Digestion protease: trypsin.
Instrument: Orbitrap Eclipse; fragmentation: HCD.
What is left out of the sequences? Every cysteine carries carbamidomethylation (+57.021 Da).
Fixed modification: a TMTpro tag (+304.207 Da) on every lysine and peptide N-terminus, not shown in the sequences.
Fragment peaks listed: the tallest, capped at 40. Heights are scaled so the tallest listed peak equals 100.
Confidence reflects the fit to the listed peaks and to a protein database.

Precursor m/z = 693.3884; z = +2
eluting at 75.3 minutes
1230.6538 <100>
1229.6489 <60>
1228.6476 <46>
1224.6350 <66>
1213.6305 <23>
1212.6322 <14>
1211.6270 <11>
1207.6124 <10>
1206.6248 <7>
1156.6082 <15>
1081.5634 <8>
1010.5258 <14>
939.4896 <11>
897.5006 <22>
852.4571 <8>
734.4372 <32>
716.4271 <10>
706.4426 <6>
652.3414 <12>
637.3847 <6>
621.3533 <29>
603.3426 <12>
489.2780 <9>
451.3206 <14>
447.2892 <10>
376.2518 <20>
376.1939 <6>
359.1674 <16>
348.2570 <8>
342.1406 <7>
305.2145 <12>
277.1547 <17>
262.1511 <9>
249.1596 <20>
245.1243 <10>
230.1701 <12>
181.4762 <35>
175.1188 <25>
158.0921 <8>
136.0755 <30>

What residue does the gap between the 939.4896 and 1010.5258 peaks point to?
The step is 71.0362; alanine (A) has residue mass 71.0371 and matches it.

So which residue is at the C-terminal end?
Residue: arginine (R).

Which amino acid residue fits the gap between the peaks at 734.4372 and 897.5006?
Here the gap is 163.0634, a match for tyrosine (Y) with its residue mass of 163.0633.

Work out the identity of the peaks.
y1+ +R (175.1188) | y2+ +S (262.1511) | y3+ +N (376.1939) | y4+ +I (489.2780) | y5+ +Y (652.3414) | y7+ +SI (852.4571) | y8+ +S (939.4896) | y9+ +A (1010.5258) | b1+ +A (376.2518) | b2+ +A (447.2892) | b4+ +SS (621.3533) | b5+ +I (734.4372) | b6+ +Y (897.5006) | y1-NH3+ (158.0921) | y2-NH3+ (245.1243) | y3-NH3+ (359.1674) | b4-H2O+ (603.3426) | b5-H2O+ (716.4271) | a1+ (348.2570) | a5+ (706.4426) | immonium Y (136.0755) | intact tag (305.2145)

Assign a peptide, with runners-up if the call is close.
1. AASSIYINSR, probability 0.99

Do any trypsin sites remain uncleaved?
No missed cleavages.